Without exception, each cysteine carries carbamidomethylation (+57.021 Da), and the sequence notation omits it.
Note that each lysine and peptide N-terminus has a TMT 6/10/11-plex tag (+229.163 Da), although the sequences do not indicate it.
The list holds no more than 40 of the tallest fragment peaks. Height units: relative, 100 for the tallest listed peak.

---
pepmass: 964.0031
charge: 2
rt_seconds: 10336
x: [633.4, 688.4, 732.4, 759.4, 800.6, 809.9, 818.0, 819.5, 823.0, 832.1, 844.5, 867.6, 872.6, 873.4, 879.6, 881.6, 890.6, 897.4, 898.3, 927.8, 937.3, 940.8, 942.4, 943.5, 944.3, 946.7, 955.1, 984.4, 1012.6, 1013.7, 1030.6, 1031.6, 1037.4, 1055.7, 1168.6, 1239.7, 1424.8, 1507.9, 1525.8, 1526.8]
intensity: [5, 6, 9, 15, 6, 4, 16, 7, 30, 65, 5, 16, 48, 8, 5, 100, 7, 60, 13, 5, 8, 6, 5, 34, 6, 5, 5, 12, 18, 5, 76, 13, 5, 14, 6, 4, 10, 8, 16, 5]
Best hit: SELEAIASPPAETHVF [99%]
PTMs: only the fixed ones | Formula: C84[13C]4H136N19[15N]O28 | Explained intensity: 85% | Bond coverage: 9 of 15 | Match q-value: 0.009 | Source protein: Collagen alpha-1(XII) chain (Col12a1, Q60847) | Location: 582-597 | Organism: Mus musculus | Neutral mass: 1925.992 Da
Fragment annotation: 688.4 = b4, 732.4 = y14-18^2, 759.4 = b5, 823.0 = b14-18^2, 832.1 = b14^2, 844.5 = a6, 872.6 = b6, 873.4 = b6 13C, 879.6 = y8-18, 881.6 = b15^2, 897.4 = y8, 898.3 = y8 13C, 943.5 = b7, 955.1 = prec-18^2, 984.4 = y9, 1012.6 = b8-18, 1013.7 = b8-18 13C, 1030.6 = b8, 1031.6 = b8 13C, 1055.7 = y10, 1168.6 = y11, 1239.7 = y12, 1424.8 = b12, 1507.9 = b13-18, 1525.8 = b13, 1526.8 = b13 13C

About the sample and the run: Organism(s): Mus musculus. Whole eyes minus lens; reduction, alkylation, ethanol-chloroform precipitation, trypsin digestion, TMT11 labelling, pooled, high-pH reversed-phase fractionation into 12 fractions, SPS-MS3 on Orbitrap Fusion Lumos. Proteolysis was carried out with trypsin. The peptide ions were fragmented by CID; the mass spectrometer was Orbitrap Fusion Lumos. Low-resolution MS/MS; allow 0.5 m/z on fragment masses.